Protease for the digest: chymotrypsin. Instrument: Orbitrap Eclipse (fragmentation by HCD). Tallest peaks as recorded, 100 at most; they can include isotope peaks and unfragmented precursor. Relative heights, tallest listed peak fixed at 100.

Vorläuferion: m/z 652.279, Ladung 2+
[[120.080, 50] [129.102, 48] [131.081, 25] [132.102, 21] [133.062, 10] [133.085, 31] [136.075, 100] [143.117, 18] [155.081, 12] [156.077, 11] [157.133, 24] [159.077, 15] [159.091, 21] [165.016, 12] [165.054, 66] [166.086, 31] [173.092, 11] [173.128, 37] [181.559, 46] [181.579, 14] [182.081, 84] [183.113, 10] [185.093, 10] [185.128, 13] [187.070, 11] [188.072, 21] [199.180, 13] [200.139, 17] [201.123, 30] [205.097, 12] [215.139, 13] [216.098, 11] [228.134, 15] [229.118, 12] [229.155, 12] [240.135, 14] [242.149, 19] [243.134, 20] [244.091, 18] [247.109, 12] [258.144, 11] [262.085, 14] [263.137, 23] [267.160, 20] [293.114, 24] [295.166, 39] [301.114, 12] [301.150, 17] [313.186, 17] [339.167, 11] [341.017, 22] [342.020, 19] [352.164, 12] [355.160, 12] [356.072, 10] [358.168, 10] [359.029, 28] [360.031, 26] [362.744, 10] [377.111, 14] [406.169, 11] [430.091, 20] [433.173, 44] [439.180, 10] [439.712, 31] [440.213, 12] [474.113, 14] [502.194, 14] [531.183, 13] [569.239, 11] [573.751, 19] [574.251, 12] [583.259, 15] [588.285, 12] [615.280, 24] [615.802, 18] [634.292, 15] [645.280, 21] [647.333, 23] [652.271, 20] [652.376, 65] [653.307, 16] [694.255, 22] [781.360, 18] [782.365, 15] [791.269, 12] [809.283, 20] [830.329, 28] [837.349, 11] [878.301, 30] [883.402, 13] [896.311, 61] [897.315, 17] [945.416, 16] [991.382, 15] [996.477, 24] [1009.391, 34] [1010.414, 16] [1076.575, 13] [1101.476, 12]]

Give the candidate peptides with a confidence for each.
NM(ox)DPGYDSIIY
Match probability: 99%

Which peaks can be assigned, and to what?
136.08 Imm-Y, 182.08 y1, 262.09 b2, 295.17 y2, 377.11 b3, 433.17 internal DPGY, 531.18 b5, 694.26 b6, 791.27 b7-H2O, 809.28 b7, 878.30 b8-H2O, 896.31 b8, 897.32 b8 isotope, 991.38 b9-H2O, 1009.39 b9